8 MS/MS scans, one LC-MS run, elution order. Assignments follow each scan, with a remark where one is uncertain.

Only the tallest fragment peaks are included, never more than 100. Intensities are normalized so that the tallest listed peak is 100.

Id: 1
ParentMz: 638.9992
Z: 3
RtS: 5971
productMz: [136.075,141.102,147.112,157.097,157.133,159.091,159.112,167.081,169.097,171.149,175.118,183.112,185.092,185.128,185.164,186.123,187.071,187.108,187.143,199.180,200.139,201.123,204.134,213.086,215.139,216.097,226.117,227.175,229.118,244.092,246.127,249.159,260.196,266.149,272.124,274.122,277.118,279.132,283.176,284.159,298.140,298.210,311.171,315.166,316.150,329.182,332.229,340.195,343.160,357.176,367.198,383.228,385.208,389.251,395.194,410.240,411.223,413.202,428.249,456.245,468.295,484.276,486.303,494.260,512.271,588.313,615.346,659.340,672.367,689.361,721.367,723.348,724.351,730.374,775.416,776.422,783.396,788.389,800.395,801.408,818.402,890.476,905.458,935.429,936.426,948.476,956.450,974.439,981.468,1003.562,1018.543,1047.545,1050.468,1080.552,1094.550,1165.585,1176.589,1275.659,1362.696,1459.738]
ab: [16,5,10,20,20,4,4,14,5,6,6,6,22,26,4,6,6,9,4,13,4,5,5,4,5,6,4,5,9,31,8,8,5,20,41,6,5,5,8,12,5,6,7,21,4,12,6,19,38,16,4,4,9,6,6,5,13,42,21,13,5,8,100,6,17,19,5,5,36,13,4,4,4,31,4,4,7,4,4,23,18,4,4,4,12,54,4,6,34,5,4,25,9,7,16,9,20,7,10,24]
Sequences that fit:
1. VGDAIPSVEVFEGEPGKK(cam), medium, 70%
Interpreted peaks:
486.30	y_4
948.48	y_8
413.20	internal PSVE
272.12	b_3
343.16	b_4
672.37	y_6
244.09	internal GDA
730.37	y_13^2
1047.55	y_9
1459.74	y_13
801.41	y_7
428.25	a_5
315.17	a_4
1176.59	y_10
157.10	b_2
266.15	internal PSV-H2O
512.27	internal PSVEV
357.18	internal GDAI
456.25	b_5
284.16	internal PSV
1362.70	y_12
187.11	y_1-NH3
283.18	internal PGK
783.40	y_7-H2O
1275.66	y_11
186.12	y_1-H2O
389.25	y_3
332.23	y_2
468.30	y_4-H2O
659.34	internal PSVEVF
615.35	y_5
204.13	y_1
298.14	internal SVE-H2O
721.37	y_13-H2O^2
316.15	internal SVE

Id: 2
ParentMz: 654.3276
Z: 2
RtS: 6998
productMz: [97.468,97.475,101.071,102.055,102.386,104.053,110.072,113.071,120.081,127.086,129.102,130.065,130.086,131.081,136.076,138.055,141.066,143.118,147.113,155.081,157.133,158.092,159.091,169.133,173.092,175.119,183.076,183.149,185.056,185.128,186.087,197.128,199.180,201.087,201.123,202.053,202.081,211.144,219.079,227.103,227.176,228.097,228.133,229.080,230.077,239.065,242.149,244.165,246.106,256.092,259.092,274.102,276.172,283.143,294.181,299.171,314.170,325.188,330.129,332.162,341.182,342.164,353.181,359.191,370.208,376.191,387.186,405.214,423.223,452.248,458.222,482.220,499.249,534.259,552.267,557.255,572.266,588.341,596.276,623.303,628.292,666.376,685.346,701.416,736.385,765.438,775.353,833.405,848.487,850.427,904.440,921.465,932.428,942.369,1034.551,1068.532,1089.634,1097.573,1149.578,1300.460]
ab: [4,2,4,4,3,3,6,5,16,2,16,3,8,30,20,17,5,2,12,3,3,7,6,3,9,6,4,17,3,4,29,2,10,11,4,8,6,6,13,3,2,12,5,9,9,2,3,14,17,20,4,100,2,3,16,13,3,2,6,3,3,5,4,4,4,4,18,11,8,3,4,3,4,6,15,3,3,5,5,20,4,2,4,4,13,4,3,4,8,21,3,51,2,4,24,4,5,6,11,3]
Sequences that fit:
1. (cam)-TDIANLAEEFK, fairly high, 90%
Calculated monoisotopic mass: 1306.6405 Da; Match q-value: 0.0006; Organism: Mus musculus
Interpreted peaks:
274.10	b_2
921.47	y_8
131.08	a_1
186.09	internal AN
1034.55	y_9
850.43	y_7
623.30	y_5
256.09	b_2-H2O
387.19	b_3
246.11	a_2
294.18	y_2
129.10	y_1-H2O
120.08	immonium F
552.27	y_4
299.17	internal IAN
736.39	y_6
147.11	y_1
1149.58	y_10
405.21	y_3-H2O
201.09	internal AE
173.09	internal AE-CO
423.22	y_3
130.09	y_1-NH3
158.09	internal AN-CO
330.13	internal AEE
534.26	y_4-H2O
228.13	internal NL
359.19	a_3
102.06	immonium E
370.21	internal ANLA
183.08	internal AE-H2O
259.09	internal EE
685.35	b_6
458.22	b_4
185.13	internal IA
833.41	y_7-NH3
314.17	internal LAE
572.27	b_5
157.13	internal IA-CO
904.44	y_8-NH3
276.17	y_2-H2O

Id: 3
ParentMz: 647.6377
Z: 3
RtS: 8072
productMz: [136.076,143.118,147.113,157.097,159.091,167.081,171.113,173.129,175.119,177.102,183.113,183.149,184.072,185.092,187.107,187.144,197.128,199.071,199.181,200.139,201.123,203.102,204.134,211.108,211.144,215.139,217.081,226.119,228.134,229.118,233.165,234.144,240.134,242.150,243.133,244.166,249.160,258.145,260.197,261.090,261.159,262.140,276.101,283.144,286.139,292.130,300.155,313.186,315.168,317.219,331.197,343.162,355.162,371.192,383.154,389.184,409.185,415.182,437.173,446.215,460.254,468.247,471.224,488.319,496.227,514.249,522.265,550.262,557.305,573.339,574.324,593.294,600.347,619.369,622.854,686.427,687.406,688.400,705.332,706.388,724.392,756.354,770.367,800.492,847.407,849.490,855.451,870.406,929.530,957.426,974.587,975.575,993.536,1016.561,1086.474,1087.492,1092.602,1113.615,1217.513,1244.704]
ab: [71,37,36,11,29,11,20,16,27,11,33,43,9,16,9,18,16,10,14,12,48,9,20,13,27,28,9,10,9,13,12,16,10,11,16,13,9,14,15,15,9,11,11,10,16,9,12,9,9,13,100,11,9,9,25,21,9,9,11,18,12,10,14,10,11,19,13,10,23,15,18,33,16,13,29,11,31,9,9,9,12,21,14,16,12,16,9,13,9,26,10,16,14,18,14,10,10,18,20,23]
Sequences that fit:
1. EVN(deam)GLPIMESNYFDPSK, fairly high, 90%
Calculated monoisotopic mass: 1939.8873 Da; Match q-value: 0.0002; Organism: Mus musculus
Interpreted peaks:
331.20	y_3
136.08	immonium Y
201.12	a_2
147.11	y_1
593.29	y_5
957.43	y_8
383.15	b_4-H2O
756.35	y_6
1217.51	y_10
514.25	b_5
234.14	y_2
286.14	internal N(deam)GL
471.22	internal PIME
1086.47	y_9
211.11	b_2-H2O
229.12	b_2
870.41	y_7
724.39	b_7
157.10	y_3-H2O^2
313.19	y_3-H2O
705.33	y_12-H2O^2

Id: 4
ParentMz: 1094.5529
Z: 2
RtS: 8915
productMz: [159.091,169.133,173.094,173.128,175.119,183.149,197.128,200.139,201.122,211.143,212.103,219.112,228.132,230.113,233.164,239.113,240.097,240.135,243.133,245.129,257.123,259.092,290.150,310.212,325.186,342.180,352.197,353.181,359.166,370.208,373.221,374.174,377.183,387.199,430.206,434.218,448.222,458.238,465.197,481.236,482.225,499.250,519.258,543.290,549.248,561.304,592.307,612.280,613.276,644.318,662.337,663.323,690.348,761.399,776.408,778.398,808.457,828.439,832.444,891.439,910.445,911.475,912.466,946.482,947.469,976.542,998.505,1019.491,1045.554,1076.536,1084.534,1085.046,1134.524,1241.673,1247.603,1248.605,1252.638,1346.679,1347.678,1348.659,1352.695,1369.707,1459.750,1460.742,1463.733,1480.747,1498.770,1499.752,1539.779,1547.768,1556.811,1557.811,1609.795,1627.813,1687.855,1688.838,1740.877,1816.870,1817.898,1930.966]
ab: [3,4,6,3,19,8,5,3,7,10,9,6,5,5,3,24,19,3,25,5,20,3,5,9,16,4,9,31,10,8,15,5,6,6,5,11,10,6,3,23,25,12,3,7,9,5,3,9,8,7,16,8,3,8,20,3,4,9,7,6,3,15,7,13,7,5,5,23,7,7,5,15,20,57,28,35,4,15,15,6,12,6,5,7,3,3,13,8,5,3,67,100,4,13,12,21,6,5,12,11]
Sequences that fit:
1. QQLEMPLVLDQDLTQQMR as its M+2 isotope, high, 99%
Calculated monoisotopic mass: 2185.0871 Da; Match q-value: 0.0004; Organism: Mus musculus
Interpreted peaks:
1557.81	y_13 M+1
1556.81	y_13
1248.61	y_10 M+1
353.18	b_3-NH3
1247.60	y_10
482.23	b_4-NH3
239.11	b_2-H2O
1019.49	y_8
481.24	b_4-H2O
776.41	y_6
1134.52	y_9
257.12	b_2
240.10	b_2-NH3
175.12	y_1
1347.68	y_11 M+1
1346.68	y_11
1085.05	precursor-NH3^2
1687.86	y_14
499.25	b_4
434.22	y_3
310.21	internal PLV
612.28	b_5-H2O
352.20	b_3-H2O
663.32	y_5
370.21	b_3
1460.74	y_12 M+1
891.44	y_7
374.17	internal LEM
1539.78	y_13-NH3
1084.53	precursor-H2O^2
1459.75	y_12

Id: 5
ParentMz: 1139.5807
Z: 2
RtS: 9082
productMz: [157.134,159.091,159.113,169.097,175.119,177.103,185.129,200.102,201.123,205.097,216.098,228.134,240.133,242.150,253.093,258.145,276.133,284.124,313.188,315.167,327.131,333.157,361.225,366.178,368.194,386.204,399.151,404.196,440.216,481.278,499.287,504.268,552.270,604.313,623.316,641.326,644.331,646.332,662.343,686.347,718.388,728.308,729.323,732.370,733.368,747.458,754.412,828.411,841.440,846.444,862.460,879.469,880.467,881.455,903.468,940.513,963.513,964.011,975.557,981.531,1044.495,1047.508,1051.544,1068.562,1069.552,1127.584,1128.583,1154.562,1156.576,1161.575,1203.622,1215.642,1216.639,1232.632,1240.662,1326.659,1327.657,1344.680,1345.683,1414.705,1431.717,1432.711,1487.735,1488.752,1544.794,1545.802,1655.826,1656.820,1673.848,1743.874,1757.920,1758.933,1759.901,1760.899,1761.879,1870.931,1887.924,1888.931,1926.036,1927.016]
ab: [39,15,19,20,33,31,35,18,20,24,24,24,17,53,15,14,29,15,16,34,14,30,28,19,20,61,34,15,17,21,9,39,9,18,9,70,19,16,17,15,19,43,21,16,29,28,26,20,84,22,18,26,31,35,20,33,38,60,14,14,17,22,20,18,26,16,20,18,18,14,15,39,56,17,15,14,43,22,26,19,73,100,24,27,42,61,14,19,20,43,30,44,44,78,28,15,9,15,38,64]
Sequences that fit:
1. AIGFQSQLSEFQVSLHDLEK as its M+2 isotope, high, 98%
Calculated monoisotopic mass: 2275.1485 Da; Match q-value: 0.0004; Organism: Mus musculus
Interpreted peaks:
1432.71	y_12 M+1
841.44	y_7
1760.90	y_15 M+1
1431.72	y_12
641.33	y_5
1545.80	y_13 M+1
1216.64	y_10 M+1
242.15	b_3
1759.90	y_15
1327.66	y_11-NH3
1544.79	y_13
504.27	y_4
1215.64	y_10
157.13	a_2
185.13	b_2
315.17	internal QVS
940.51	y_8
333.16	internal GFQ
733.37	b_7 M+1
754.41	y_6
1345.68	y_11 M+1
1344.68	y_11
1051.54	y_9-NH3
1656.82	y_14-NH3 M+1
366.18	internal LHD
1068.56	y_9
604.31	b_6
1044.50	b_10-NH3
732.37	b_7
1888.93	b_17 M+1
1655.83	y_14-NH3
1326.66	y_11-H2O
258.15	y_2-H2O
1887.92	b_17
623.32	y_5-H2O

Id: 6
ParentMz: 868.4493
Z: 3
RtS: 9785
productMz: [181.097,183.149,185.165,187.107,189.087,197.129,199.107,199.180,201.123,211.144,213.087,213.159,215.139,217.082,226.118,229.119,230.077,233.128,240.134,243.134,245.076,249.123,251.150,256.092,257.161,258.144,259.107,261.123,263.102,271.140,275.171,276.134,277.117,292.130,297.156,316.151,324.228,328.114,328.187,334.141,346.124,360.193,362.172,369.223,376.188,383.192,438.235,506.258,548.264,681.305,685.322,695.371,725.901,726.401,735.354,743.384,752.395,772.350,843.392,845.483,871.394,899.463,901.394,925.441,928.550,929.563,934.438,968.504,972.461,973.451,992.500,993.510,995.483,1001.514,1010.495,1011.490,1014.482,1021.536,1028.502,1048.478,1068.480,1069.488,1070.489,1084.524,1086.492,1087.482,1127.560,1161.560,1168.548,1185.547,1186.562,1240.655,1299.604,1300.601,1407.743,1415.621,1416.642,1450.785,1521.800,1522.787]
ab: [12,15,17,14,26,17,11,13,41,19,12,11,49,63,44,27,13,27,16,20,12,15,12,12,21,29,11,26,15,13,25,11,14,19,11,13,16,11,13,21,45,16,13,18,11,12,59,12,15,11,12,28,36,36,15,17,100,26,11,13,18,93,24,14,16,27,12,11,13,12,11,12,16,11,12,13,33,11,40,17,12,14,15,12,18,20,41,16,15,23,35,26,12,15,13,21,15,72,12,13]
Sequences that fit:
1. ATAFN(deam)LSVEFAPIILLESHC(cam)AAAR as its M+1 isotope, fairly high, 90%
Calculated monoisotopic mass: 2601.3261 Da; Organism: Mus musculus
Interpreted peaks:
752.40	y_14-H2O^2
899.46	y_16^2
1450.79	y_13
226.12	b_3-H2O
1127.56	y_10
726.40	y_13^2 M+1
725.90	y_13^2
1014.48	y_9
772.35	y_7
1240.66	y_11
901.39	y_8
334.14	internal AFN(deam)
324.23	internal PII
548.26	y_5
316.15	internal N(deam)LS
1521.80	y_14
685.32	y_6
934.44	b_9
992.50	y_18^2
376.19	internal FN(deam)L

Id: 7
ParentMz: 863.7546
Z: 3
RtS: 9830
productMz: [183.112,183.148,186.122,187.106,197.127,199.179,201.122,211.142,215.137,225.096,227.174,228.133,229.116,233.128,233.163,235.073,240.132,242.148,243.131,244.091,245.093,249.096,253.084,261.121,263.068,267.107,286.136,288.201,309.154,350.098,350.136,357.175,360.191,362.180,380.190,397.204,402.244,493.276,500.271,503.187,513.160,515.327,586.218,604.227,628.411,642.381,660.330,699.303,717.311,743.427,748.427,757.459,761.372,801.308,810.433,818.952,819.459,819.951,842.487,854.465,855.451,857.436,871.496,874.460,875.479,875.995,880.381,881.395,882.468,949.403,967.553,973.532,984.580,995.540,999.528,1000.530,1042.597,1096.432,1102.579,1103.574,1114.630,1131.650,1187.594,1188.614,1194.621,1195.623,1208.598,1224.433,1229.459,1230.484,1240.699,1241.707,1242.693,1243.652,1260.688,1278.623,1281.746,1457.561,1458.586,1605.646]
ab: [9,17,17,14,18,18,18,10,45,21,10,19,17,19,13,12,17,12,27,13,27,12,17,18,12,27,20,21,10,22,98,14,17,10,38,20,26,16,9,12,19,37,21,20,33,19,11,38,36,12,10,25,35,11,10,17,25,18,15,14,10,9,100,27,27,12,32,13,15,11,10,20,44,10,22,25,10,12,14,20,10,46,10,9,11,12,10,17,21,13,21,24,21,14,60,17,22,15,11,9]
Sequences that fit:
1. SHDYTIYSM(ox)DVEFINEILNIR as its M+1 isotope, high, 99%
Calculated monoisotopic mass: 2587.2265 Da; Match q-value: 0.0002; Organism: Mus musculus
Interpreted peaks:
871.50	y_7
1260.69	y_10
1131.65	y_9
984.58	y_8
699.30	b_6-H2O
515.33	y_4
717.31	b_6
628.41	y_5
880.38	b_7
402.24	y_3
757.46	y_6
350.10	internal SM(ox)D
288.20	y_2
1229.46	b_10
225.10	b_2
586.22	b_5-H2O
1242.69	y_10-H2O
604.23	b_5
513.16	internal YSM(ox)D
357.18	internal INE
854.47	y_7-NH3
1243.65	y_10-NH3
1096.43	b_9-H2O
503.19	b_4
949.40	b_8-H2O
967.55	y_8-NH3
1114.63	y_9-NH3

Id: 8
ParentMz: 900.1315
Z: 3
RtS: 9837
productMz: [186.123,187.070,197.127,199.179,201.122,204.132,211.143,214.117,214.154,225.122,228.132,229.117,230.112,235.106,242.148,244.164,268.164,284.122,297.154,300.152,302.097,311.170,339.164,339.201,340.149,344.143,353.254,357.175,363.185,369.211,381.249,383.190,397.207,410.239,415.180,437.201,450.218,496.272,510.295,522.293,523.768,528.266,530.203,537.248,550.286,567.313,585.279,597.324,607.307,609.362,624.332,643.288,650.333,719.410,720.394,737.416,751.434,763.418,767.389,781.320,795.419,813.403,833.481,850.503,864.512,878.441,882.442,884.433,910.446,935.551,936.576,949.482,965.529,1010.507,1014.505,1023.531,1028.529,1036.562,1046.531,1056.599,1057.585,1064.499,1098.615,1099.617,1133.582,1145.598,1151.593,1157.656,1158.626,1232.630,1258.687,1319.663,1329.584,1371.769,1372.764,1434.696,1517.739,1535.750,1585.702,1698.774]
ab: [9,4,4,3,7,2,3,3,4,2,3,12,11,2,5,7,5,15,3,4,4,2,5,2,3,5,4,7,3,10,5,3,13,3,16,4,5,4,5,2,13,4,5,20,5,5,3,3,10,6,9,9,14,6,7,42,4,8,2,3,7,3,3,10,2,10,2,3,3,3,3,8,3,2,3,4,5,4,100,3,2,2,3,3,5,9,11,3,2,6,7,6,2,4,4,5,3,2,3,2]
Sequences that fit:
1. QLDPLGILDADLDSSVPADIISSTDK, high, 99%
Calculated monoisotopic mass: 2697.3596 Da; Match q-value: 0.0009; Organism: Mus musculus
Interpreted peaks:
1046.53	y_10
737.42	b_7
537.25	y_5
415.18	internal LDAD
284.12	internal PAD
650.33	y_6
523.77	y_10^2
397.21	internal PADI
229.12	internal LD
1151.59	b_11
878.44	y_8
607.31	b_6-NH3
850.50	b_8
624.33	b_6
1145.60	y_11
949.48	y_9
763.42	y_7
720.39	b_7-NH3
357.18	b_3
201.12	internal IS
609.36	internal PLGILD
1232.63	y_12
719.41	b_7-H2O
1319.66	y_13
1434.70	y_14
339.16	b_3-H2O
567.31	b_5
450.22	y_4
1028.53	y_10-H2O
381.25	internal PLGI
1133.58	b_11-H2O
550.29	b_5-NH3
268.16	internal PLG
242.15	b_2
344.14	internal DLD
302.10	internal DAD
1036.56	b_10
300.15	internal LDA
437.20	b_4-NH3
197.13	internal VP
214.15	a_2
187.07	internal DA
965.53	b_9
833.48	b_8-NH3
340.15	b_3-NH3
597.32	internal PADIIS
383.19	internal DPLG
363.19	y_3
211.14	internal PL
1535.75	b_15-H2O
225.12	b_2-NH3

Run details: In terms of species, the sample is from Mus musculus. Sample conditions: genotype: wild type. Proteins were subjected to digestion with trypsin. The mass spectrometer used was Q Exactive Plus, with HCD as the fragmentation method.